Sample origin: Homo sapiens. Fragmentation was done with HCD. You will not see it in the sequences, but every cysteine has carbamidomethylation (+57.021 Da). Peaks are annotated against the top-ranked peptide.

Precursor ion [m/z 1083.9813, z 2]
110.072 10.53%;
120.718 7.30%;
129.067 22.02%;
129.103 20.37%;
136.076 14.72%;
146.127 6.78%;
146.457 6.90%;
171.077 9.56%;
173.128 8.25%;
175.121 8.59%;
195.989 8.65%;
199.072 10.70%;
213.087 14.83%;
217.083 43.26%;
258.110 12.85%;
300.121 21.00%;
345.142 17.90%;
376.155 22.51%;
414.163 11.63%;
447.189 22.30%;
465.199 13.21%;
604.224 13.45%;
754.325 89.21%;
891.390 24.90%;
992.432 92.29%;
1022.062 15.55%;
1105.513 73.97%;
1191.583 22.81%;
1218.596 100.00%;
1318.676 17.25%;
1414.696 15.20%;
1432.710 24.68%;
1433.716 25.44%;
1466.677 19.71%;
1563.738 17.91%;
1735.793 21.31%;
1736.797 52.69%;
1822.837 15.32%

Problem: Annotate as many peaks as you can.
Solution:
754.325	y7
891.390	y8
992.432	y9
1105.513	y10
1218.596	y11
1432.710	y13
1563.738	y14
1735.793	y16
1822.837	y17
129.067	b2
258.110	b3
345.142	b4
604.224	b7
217.083	y2-H2O
1414.696	y13-H2O
414.163	b5-H2O
465.199	int FTSE
110.072	immonium H
1433.716	y13 isotope

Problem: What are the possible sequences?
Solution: {"GAESSGDMDVLLTHPSFTSES": "99%"}

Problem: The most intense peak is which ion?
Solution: For m/z 1218.596, the assignment is y11: the last 11 residues (LLTHPSFTSES), charge 1+.

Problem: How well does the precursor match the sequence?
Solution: Theoretical m/z 1083.9784; mass error +2.7 ppm.

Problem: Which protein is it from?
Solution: DNA polymerase beta (POLB, P06746), residues 184 to 204.

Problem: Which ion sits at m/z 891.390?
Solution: m/z 891.390 = y8; the last 8 residues (HPSFTSES), charge 1+.